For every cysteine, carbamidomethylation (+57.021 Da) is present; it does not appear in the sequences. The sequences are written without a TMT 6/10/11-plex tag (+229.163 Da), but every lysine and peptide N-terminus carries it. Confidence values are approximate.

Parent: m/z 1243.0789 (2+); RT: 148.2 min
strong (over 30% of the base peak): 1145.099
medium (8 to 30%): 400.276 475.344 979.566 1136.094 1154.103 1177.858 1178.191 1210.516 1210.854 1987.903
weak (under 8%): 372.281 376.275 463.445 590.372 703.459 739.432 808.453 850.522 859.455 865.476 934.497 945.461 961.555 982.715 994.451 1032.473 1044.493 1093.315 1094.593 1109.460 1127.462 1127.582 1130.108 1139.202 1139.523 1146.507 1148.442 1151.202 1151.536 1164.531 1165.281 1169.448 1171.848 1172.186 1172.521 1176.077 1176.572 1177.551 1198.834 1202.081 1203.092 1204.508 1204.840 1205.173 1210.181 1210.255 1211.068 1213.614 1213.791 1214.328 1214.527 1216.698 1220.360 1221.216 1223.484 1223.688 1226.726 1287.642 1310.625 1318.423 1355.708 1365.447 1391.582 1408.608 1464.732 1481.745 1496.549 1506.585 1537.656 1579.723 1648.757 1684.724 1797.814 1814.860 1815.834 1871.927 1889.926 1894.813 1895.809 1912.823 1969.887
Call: AVPQNS[Phospho]GS[Phospho]NFDEFLDVK (prob. 0.99)
Formula: C98[13C]8H165N23[15N]2O39P2 | Monoisotopic mass: 2484.1381 Da | Intensity explained: 25% | Backbone bonds with an ion: 11 of 16 | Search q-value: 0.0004 | Protein's organism: Plasmodium falciparum
Fragment annotation: 376.275 = y1 +K, 475.344 = y2 +V, 590.372 = y3 +D, 703.459 = y4 +L, 850.522 = y5 +F, 979.566 = y6 +E, 1094.593 = y7 +D, 1355.708 = y9 +NF, 1579.723 = y11 +GS[Phospho], 400.276 = b2 +AV, 739.432 = b5 +PQN, 1506.585 = b11, 961.555 = y6-H2O, 1481.745 = y11-H3PO4, 1648.757 = y12-H3PO4, 1987.903 = y15-H3PO4, 994.451 = y15-H3PO4++, 808.453 = b6-H3PO4, 865.476 = b7-H3PO4, 1032.473 = b8-H3PO4, 1146.507 = b9-H3PO4, 1408.608 = b11-H3PO4, 1537.656 = b12-H3PO4, 1684.724 = b13-H3PO4, 1797.814 = b14-H3PO4, 1912.823 = b15-H3PO4, 372.281 = a2

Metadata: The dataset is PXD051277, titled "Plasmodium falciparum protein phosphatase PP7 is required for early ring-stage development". Sample from Plasmodium falciparum 3D7. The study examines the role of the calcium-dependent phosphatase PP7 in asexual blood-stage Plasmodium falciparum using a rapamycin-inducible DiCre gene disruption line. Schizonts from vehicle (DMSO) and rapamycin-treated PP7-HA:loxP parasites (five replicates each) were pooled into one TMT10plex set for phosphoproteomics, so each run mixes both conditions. Conditions of this sample: strain: 3D7 DiCre PP7-HA:loxP; material: schizonts (saponin-lysed parasite pellet); medium: RPMI 1640 with Albumax II in human erythrocytes; extract: SMOAC phosphopeptide enrichment, basic reversed-phase fractionation; tmt channels: vehicle (DMSO) vs rapamycin-induced PP7 disruption, 5 each; fraction: fraction 4. Digestion enzyme: trypsin. For these measurements the instrument was Orbitrap Eclipse and fragmentation was done by CID.